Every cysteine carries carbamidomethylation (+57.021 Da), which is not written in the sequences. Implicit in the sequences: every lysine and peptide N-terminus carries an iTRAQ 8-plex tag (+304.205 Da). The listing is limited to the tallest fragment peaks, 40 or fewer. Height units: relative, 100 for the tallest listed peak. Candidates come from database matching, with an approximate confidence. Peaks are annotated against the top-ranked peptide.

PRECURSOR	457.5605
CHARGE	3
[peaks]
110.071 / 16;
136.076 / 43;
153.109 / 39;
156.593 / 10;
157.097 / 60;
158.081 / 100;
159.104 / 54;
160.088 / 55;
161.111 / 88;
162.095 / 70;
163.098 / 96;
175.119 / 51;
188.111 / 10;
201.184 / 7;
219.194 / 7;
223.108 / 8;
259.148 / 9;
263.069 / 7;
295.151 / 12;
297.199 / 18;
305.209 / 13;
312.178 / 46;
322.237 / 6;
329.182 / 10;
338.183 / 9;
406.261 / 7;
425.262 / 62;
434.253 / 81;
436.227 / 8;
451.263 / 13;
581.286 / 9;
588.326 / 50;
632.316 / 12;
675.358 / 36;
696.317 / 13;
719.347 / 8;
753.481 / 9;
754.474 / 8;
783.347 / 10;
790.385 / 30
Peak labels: {"y1 +R": 175.119, "y2 +H": 312.178, "y2++": 156.593, "y3 +I": 425.262, "y4 +Y": 588.326, "y5 +S": 675.358, "y5++": 338.183, "y6 +D": 790.385, "b1 +E": 434.253, "b2 +M[Oxidation]": 581.286, "b3 +D": 696.317, "b4 +S": 783.347, "y2-NH3": 295.151, "b3-CH4SO": 632.316, "b4-CH4SO": 719.347, "a1": 406.261, "parent-CH4SO+++": 436.227, "internal-M[Oxidation]D": 263.069, "immonium H": 110.071, "immonium Y": 136.076}
Peptide: EM[Oxidation]DSYIHR
P(correct): 0.99
Modifications: oxidation on M2; Theoretical neutral mass: 1369.6603 Da; Precursor error: -0.5 ppm; Protein: RNA helicase (PHATRDRAFT_17862, B7FQS8); Position in protein: 456-463

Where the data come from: Organism of origin: Phaeodactylum tricornutum. Experimental condition: material: cells. The peptides result from digestion with trypsin. The instrument used was LTQ Orbitrap Velos.